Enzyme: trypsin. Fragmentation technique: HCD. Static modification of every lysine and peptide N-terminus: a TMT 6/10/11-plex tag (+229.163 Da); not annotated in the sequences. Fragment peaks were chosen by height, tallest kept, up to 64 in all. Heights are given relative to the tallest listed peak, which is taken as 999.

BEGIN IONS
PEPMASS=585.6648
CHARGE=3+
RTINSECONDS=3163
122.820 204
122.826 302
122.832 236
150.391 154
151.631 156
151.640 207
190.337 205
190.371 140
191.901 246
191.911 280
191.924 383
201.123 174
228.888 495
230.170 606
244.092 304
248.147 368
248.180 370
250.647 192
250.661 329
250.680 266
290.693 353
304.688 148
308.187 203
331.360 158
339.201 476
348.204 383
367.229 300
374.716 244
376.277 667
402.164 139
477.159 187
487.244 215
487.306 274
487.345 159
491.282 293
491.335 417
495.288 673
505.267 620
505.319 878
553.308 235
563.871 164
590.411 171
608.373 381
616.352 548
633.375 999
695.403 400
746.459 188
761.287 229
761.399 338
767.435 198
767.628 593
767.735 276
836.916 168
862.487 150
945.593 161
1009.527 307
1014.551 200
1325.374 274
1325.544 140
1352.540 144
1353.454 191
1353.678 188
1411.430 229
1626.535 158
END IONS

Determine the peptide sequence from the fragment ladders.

Precursor m/z = 585.6648, charge = 3+, neutral mass = 1753.973 Da.

Take water plus a proton (19.018) as the start and read the y series from the C-terminus:
y1 376.277: +357.259 = K(+229.16)
y2 505.319: +129.042 = E
y3 633.375: +128.056 = Q
y4 746.459: +113.084 = L/I
Difference between MH+ and the last y ion: 1008.52 = residues left unassigned

b series | from N-terminus | start H+ (1.007):
b1 367.229: +366.222 = H with the terminal +229.16
b2 495.288: +128.059 = Q
b3 608.373: +113.085 = L/I
b4 695.403: +87.030 = S
b? 1009.527: +314.124 = possibly Q + W

Together the steps give HQLS[gap 314.124]LQEK, with each open stretch written as its mass. Each L may be isoleucine.

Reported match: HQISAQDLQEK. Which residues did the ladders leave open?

- AQD: calculated 314.123, observed 314.124
Its calculated mass is 1753.973 Da, and the precursor gives 1753.973.

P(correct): 0.99
Annotated peaks: {"y(1)": 376.277, "y(2)": 505.319, "y(3)": 633.375, "y(4)": 746.459, "b(1)": 367.229, "b(2)": 495.288, "b(2)^2": 248.147, "b(3)": 608.373, "b(3)^2": 304.688, "b(4)": 695.403, "b(4)^2": 348.204, "b(7)": 1009.527, "b(7)^2": 505.267, "y(2)-H2O": 487.306, "y(3)-NH3": 616.352, "y(3)-H2O^2": 308.187, "b(4)-H2O^2": 339.201, "b(5)-H2O^2": 374.716, "internal-IS": 201.123, "internal-QD": 244.092, "internal-SAQD": 402.164, "whole tag": 230.170}